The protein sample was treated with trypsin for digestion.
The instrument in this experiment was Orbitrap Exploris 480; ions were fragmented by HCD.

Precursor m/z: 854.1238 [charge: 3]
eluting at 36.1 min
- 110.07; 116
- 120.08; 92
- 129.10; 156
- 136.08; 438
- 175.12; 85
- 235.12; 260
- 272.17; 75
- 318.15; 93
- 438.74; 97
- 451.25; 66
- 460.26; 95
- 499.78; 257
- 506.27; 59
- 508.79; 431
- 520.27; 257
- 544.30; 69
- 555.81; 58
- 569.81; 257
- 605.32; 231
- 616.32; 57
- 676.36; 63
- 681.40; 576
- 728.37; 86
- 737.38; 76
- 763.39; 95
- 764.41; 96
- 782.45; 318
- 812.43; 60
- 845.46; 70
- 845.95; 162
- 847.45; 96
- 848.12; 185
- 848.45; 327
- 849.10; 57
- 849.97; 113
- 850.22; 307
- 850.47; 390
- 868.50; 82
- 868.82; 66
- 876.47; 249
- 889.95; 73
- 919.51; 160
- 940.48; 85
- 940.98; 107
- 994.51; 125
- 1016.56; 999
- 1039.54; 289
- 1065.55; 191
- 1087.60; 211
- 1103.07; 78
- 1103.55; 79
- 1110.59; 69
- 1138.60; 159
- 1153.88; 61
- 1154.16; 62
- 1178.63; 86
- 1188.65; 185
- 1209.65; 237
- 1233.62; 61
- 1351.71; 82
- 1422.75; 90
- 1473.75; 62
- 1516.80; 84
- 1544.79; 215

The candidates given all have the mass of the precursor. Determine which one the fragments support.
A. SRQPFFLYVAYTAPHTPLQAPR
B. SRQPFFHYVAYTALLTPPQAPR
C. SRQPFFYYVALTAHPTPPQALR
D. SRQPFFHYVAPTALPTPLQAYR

A, sequence SRQPFFLYVAYTAPHTPLQAPR. Count the b and y ions that match: 29 for A, 5 for B, 15 for C and 5 for D.

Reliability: 99%
What each peak is: 175.12: y1 | 272.17: y2 | 681.40: y6 | 782.45: y7 | 919.51: y8 | 460.26: y8++ | 1016.56: y9 | 508.79: y9++ | 1087.60: y10 | 544.30: y10++ | 1188.65: y11 | 1351.71: y12 | 676.36: y12++ | 1422.75: y13 | 616.32: b5 | 763.39: b6 | 876.47: b7 | 438.74: b7++ | 1039.54: b8 | 520.27: b8++ | 1138.60: b9 | 569.81: b9++ | 1209.65: b10 | 605.32: b10++ | 1473.75: b12 | 737.38: b12++ | 1544.79: b13 | 889.95: b15++ | 940.48: b16++ | 451.25: y8-H2O++ | 499.78: y9-H2O++ | 728.37: b12-H2O++ | 1516.80: a13 | 848.12: precursor-H2O+++ | 848.45: precursor-NH3+++ | 235.12: internal PH | 110.07: imm H | 120.08: imm F | 136.08: imm Y | 940.98: b16++ M+1
Looks chimeric with: QTETAIAFGATGIGLCR/2 at m/z 854.94, with 847.45: y9 | 994.51: y10 | 1065.55: y11 | 1178.63: y12